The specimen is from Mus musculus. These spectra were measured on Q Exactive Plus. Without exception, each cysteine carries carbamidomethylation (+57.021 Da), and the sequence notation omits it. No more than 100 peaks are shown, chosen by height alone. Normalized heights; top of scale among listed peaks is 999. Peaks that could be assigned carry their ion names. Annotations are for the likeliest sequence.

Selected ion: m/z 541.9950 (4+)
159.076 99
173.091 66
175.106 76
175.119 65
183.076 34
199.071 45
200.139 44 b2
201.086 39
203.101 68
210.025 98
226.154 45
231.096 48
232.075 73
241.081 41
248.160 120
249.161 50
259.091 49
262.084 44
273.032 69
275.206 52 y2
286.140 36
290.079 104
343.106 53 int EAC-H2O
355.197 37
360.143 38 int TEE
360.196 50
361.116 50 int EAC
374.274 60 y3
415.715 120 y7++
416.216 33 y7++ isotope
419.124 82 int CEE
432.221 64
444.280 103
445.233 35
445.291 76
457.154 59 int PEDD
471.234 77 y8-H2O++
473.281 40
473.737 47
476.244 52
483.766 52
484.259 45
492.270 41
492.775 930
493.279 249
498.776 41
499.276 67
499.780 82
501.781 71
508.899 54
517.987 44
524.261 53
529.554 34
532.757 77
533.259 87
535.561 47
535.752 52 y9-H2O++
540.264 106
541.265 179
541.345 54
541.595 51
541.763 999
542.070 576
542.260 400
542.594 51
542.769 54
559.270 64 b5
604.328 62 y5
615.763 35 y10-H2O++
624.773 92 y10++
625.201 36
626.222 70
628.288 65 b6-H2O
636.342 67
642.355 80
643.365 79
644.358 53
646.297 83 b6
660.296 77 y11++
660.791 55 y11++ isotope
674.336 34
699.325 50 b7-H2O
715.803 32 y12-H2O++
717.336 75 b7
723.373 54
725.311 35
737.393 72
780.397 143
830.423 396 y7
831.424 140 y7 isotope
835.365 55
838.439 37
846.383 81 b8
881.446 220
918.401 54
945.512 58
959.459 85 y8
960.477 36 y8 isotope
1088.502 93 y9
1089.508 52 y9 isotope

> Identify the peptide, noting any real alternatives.
AKTEESAEACEEPEDDVKK
Conf.: 99%
Alternatives: -

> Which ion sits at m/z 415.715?
That peak, m/z 415.715, is y7++: the last 7 residues (PEDDVKK), charge 2+.

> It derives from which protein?
ATP-dependent RNA helicase DDX18 (Ddx18, Q8K363), residues 129 to 147.

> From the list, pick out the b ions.
b2, b5, b6, b7 and b8.